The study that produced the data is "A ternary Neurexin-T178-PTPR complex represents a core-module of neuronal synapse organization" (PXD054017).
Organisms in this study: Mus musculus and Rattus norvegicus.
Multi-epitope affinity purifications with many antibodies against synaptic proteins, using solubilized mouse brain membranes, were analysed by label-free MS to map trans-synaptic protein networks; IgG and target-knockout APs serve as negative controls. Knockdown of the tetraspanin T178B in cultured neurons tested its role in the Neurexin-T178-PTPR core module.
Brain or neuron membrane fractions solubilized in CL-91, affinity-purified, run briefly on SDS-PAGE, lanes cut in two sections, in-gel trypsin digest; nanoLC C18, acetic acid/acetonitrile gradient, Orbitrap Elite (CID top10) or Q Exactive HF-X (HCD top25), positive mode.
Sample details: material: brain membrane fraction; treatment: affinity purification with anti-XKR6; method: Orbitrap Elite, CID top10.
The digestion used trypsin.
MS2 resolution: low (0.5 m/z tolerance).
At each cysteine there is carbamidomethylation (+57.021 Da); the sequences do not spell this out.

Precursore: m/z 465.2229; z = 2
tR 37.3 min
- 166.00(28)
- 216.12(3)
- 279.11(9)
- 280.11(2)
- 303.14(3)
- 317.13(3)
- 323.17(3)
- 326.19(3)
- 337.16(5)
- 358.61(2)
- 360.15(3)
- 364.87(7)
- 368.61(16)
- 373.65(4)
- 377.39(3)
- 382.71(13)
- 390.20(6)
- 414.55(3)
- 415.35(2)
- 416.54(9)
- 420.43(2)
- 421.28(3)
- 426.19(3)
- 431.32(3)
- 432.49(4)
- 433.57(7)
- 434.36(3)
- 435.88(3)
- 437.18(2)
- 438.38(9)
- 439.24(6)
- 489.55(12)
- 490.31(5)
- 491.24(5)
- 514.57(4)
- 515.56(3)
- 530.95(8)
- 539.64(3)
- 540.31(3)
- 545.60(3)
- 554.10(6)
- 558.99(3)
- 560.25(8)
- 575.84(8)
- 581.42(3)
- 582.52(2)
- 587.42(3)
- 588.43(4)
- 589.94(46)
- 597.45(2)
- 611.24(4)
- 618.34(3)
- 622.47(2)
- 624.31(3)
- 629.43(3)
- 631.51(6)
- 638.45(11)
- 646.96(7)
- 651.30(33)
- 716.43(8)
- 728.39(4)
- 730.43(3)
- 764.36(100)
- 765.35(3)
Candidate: KSSSTCLF
Chance of being right: 0.99
Mods: only the fixed ones
Formula: C39H64N10O14S
Monoisotopic mass: 928.4324 Da
Error: -1.3 ppm
Measured neutral mass: 928.431 Da
Specificity: one end was not made by the enzyme
Peak annotations: 166.00 y1+ +F, 279.11 y2+ +L, 439.24 y3+ +C, 540.31 y4+ +T, 216.12 b2+ +KS, 303.14 b3+ +S, 390.20 b4+ +S, 491.24 b5+ +T, 651.30 b6+ +C, 764.36 b7+ +L, 382.71 b7++, 765.35 b7+ M+1